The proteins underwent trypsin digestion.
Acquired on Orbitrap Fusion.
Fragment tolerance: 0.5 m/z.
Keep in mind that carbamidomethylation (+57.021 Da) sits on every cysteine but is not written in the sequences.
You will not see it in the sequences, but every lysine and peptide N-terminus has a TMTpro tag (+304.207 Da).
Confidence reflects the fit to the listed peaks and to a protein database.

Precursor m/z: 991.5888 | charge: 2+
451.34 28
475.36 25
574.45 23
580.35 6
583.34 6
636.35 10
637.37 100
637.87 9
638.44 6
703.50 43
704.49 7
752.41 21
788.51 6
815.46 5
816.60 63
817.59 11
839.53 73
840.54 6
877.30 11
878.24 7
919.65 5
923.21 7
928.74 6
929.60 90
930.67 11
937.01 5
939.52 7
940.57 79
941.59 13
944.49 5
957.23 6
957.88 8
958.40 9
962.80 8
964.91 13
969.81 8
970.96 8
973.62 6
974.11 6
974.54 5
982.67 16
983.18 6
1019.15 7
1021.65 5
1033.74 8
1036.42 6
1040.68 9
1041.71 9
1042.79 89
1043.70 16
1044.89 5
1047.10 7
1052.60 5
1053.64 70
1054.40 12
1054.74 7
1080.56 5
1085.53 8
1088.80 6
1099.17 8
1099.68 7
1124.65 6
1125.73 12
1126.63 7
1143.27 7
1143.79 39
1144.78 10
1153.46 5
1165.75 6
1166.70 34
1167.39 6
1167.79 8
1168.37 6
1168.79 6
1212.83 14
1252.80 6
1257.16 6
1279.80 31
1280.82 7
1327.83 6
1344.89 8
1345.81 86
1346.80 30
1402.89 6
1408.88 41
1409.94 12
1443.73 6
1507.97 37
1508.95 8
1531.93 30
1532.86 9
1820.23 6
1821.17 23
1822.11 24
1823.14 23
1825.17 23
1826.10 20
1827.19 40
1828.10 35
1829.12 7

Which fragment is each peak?
451.34 -> y1 +K, 580.35 -> y2 +E, 637.37 -> y3 +G, 752.41 -> y4 +D, 839.53 -> y5 +S, 940.57 -> y6 +T, 1053.64 -> y7 +L, 1166.70 -> y8 +L, 1279.80 -> y9 +L, 1408.88 -> y10 +E, 1507.97 -> y11 +V, 475.36 -> b2 +GI, 574.45 -> b3 +V, 703.50 -> b4 +E, 816.60 -> b5 +L, 929.60 -> b6 +L, 1042.79 -> b7 +L, 1143.79 -> b8 +T, 1345.81 -> b10 +SD, 1402.89 -> b11 +G, 1531.93 -> b12 +E, 1125.73 -> b8-18, 1212.83 -> b9-18, 1327.83 -> b10-18, 788.51 -> a5, 982.67 -> parent-18^2, 704.49 -> b4+i, 817.59 -> b5+i, 840.54 -> y5+i, 930.67 -> b6+i, 941.59 -> y6+i, 1043.70 -> b7+i, 1126.63 -> b8-18+i, 1144.78 -> b8+i, 1280.82 -> y9+i, 1346.80 -> b10+i, 1409.94 -> y10+i, 1508.95 -> y11+i, 1532.86 -> b12+i

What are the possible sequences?
GIVELLLTSDGEK 0.99

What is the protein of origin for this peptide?
Beta-galactosidase (GLB1L3, I0FGL5), residues 249 to 261; it is shared, with other genes numbering 1.

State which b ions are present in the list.
b2, b3, b4, b5, b6, b7, b8, b10, b11 and b12.

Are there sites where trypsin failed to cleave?
Zero missed sites.